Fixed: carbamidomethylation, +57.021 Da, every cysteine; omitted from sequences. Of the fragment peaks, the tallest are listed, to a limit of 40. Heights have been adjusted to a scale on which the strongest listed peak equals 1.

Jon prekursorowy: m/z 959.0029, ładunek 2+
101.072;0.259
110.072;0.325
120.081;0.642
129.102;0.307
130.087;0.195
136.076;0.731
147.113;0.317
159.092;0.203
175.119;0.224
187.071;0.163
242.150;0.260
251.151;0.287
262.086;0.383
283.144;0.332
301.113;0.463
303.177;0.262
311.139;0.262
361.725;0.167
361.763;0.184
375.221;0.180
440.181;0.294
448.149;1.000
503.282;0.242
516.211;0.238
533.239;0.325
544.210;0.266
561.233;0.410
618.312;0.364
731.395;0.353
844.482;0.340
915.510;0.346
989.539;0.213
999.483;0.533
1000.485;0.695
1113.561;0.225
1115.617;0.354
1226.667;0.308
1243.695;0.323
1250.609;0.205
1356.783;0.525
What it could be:
1. ADNM[+15.9949]IIQSIALLDQLDK [0.99]
PTMs: oxidation on M4 | Chemical formula: C82H141N21O29S | Precursor mass error: -0.6 ppm | Bond coverage: 13 of 16 | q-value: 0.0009 | Residues whose order the peaks leave open: A1-D2, S8-I9, L15-D16
Explained peaks:
Imm-Q: 101.072
y1-18: 129.102
y1-17: 130.087
y1: 147.113
b2: 187.071
internal IQ: 242.150
internal NM[+15.9949]: 262.086
b3: 301.113
y3: 375.221
b4: 448.149
y4: 503.282
a5: 533.239
b5-17: 544.210
b5: 561.233
y5: 618.312
y6: 731.395
y7: 844.482
y8: 915.510
y10: 1115.617
y11-17: 1226.667
y11: 1243.695
y12: 1356.783

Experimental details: The digest was prepared with trypsin. Acquisition instrument: Q Exactive HF.